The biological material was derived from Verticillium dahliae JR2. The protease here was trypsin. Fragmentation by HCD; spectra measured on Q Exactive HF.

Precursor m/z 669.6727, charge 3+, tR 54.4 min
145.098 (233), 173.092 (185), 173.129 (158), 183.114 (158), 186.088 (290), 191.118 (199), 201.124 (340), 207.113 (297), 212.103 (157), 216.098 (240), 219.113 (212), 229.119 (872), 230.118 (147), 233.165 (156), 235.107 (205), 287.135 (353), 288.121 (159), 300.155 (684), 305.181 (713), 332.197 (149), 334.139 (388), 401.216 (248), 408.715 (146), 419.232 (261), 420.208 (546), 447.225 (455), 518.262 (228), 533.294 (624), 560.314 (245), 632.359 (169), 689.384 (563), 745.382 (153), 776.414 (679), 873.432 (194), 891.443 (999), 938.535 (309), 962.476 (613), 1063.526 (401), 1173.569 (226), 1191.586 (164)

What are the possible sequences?
IDAFIANAGATADSGVIDGTK (confidence 0.99)

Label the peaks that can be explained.
internal AT-CO = 145.098 | internal AT = 173.092 | internal AN = 186.088 | internal AF-CO = 191.118 | a2+ = 201.124 | internal AF = 219.113 | b2+ = 229.119 | internal TAD = 288.121 | b3+ = 300.155 | y3+ = 305.181 | internal AFI = 332.197 | internal DAF = 334.139 | a4+ = 419.232 | y4+ = 420.208 | b4+ = 447.225 | y5+ = 533.294 | b5+ = 560.314 | y6+ = 632.359 | y7+ = 689.384 | b7+ = 745.382 | y8+ = 776.414 | y9+ = 891.443 | y10+ = 962.476 | y11+ = 1063.526 | y13-H2O+ = 1173.569 | y13+ = 1191.586

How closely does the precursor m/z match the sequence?
We calculate m/z 669.6725, so the error is +0.3 ppm.

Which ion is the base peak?
The ion y9+ gives the peak at m/z 891.443; it corresponds to the last 9 residues (DSGVIDGTK), charge 1+.

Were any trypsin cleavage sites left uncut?
None were missed.

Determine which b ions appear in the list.
b2, b3, b4, b5 and b7.